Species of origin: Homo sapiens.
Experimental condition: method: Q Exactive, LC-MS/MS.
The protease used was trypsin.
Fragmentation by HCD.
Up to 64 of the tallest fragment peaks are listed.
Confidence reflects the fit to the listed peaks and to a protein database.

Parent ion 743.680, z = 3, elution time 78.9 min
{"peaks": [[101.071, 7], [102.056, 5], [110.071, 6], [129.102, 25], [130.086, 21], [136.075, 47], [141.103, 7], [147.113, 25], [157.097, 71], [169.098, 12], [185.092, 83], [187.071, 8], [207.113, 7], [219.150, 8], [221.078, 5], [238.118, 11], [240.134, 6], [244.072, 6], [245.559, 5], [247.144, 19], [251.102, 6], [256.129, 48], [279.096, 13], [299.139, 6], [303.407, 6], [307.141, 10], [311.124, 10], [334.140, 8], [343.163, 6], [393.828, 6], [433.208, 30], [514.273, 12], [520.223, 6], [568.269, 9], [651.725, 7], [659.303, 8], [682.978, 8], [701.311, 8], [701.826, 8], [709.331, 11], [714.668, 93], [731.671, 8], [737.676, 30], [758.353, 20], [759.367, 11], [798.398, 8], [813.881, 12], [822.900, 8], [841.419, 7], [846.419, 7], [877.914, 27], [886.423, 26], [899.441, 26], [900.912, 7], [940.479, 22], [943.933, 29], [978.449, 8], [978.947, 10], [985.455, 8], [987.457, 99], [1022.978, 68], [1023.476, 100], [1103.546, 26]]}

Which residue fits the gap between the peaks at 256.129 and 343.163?
The step is 87.034; serine (S) has residue mass 87.032 and matches it.

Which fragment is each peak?
147.113 y1+ +K | 307.141 y2+ +C(cam) | 798.398 y6+ | 899.441 y7+ +T | 514.273 y8++ +K | 701.826 y11++ +MED | 886.423 y14++ +QQL | 943.933 y15++ +D | 987.457 y16++ +S | 1022.978 y17++ +A | 714.668 y18+++ +P | 185.092 b2+ +SP | 256.129 b3+ +A | 343.163 b4+ +S | 129.102 y1-H2O+ | 130.086 y1-NH3+ | 813.881 y13-NH3++ | 877.914 y14-NH3++ | 978.449 y16-H2O++ | 978.947 y16-NH3++ | 238.118 b3-H2O+ | 157.097 a2+ | 737.676 p-H2O+++ | 141.103 int. PA-CO | 169.098 int. PA | 101.071 immonium Q | 102.056 immonium E | 1023.476 y17++ M+1

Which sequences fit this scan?
SPASDQQLMEDKTSRFTC(cam)K
Confidence: 99%